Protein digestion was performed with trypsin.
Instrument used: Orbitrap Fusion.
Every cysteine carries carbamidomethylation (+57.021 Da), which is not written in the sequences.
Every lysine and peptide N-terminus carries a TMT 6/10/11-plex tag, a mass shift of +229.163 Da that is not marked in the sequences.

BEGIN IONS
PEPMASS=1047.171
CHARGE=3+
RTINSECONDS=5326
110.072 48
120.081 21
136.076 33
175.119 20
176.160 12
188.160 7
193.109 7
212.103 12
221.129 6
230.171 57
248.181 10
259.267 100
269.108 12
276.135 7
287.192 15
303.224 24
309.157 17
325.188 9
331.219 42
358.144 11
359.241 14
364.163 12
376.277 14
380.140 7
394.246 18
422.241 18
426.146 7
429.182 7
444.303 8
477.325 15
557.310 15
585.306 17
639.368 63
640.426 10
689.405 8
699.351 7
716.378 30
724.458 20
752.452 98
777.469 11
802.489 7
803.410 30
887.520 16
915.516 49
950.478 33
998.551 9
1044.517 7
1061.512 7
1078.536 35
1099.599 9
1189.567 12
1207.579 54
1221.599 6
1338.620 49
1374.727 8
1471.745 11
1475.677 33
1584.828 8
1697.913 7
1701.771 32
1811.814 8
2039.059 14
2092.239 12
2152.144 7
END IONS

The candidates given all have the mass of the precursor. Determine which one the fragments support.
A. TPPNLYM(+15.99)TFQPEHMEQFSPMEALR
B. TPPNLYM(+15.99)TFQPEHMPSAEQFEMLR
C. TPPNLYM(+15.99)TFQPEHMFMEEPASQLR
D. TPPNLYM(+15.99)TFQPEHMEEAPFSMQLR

A; TPPNLYM(+15.99)TFQPEHMEQFSPMEALR. For the b and y ions, the match counts are 14 for A, 9 for B, 9 for C and 10 for D.

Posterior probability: 99%
Identified fragments:
110.072  H immonium
120.081  F immonium
136.076  Y immonium
175.119  y1
212.103  PN internal
230.171  whole tag
269.108  HM internal
276.135  FQ internal
303.224  a1
309.157  PPN internal
325.188  PNL internal
331.219  b1
358.144  PME internal
359.241  y3
364.163  PEH internal
422.241  PPNL internal
429.182  PMEA internal
585.306  PPNLY internal
639.368  b4
699.351  y6-NH3
716.378  y6
724.458  a5
752.452  b5
803.410  y7
887.520  a6
915.516  b6
950.478  y8
998.551  b7-CH4SO
1061.512  y9-NH3
1078.536  y9
1099.599  b8-CH4SO
1189.567  y10-H2O
1207.579  y10
1338.620  y11
1374.727  b10-CH4SO
1475.677  y12
1701.771  y14
1811.814  y15-H2O